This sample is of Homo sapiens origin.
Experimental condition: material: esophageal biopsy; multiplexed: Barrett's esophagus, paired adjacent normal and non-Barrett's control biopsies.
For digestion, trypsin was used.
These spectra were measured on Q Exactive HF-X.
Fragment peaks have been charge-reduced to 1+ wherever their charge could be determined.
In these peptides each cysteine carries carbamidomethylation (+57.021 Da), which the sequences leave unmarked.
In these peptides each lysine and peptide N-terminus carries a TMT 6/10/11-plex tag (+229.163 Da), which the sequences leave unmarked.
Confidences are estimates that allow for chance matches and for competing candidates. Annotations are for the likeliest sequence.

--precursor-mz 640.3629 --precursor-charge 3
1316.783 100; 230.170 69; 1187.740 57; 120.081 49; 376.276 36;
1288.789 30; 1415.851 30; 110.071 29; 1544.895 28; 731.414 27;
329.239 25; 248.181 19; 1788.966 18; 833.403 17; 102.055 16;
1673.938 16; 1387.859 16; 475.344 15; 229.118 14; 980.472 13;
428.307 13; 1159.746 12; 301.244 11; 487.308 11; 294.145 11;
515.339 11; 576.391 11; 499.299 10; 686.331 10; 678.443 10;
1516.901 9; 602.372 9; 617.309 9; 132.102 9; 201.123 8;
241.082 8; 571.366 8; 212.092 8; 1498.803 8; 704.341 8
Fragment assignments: 132.10 = y1 +I, 329.24 = b1 +V, 428.31 = b2 +V, 515.34 = b3 +S, 602.37 = b4 +S, 731.41 = b5 +E, 1187.74 = b7 +VK, 1316.78 = b8 +E, 1415.85 = b9 +V, 1544.90 = b10 +E, 1673.94 = b11 +E, 229.12 = y2-NH3, 301.24 = a1, 1159.75 = a7, 1288.79 = a8, 1387.86 = a9, 1516.90 = a10, 487.31 = internal KE, 102.06 = imm E, 230.17 = cleaved tag
Peptide: VVSSEVKEVEENI (near certain, 99%)
Mods: only the fixed ones
Elemental formula: C78[13C]8H145N17[15N]2O29
Precursor error: +0.2 ppm
Matched intensity: 63%
Bond coverage: 11 of 12
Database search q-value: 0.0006
Measured neutral mass: 1918.067 Da
Stretches of unproven order: V6-K7